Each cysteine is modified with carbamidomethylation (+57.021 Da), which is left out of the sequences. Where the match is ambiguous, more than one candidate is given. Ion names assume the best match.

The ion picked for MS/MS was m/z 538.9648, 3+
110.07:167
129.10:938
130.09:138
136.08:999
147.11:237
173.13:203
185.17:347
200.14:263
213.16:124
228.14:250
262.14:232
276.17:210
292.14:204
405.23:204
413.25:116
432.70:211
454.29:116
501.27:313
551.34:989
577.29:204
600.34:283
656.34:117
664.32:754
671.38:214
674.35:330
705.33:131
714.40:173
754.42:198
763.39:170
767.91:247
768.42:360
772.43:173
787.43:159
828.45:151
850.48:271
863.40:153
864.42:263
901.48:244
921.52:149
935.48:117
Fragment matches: 136.08 [imm(Y)], 551.34 [y(5)], 129.10 [y(1)-H2O], 674.35 [b(6)], 901.48 [b(8)], 147.11 [y(1)], 276.17 [y(5)++], 292.14 [internal-PGH], 405.23 [internal-PGHI], 714.40 [y(6)], 110.07 [imm(H)], 787.43 [b(7)], 828.45 [y(7)], 130.09 [y(1)-NH3], 656.34 [b(6)-H2O], 454.29 [y(4)]
Top candidate: KSIESELNYPGHIK (probable, 90%)
Theoretical neutral mass: 1613.8413 Da
Explained intensity: 48%
Backbone bonds with an ion: 6 of 13
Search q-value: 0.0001
Protein match: Ribonuclease Y (rny, A0A1D2LR56)
Organism: Brochothrix thermosphacta
Order taken from the database: K1-E6, G11-I13

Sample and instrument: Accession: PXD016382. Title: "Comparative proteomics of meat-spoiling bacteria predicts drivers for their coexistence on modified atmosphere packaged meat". Sample details: material: bacterial cells; medium: meat simulation medium; time: exponential growth phase. Protease for the digest: trypsin. Spectra were acquired by HCD fragmentation; the instrument was Q Exactive HF-X.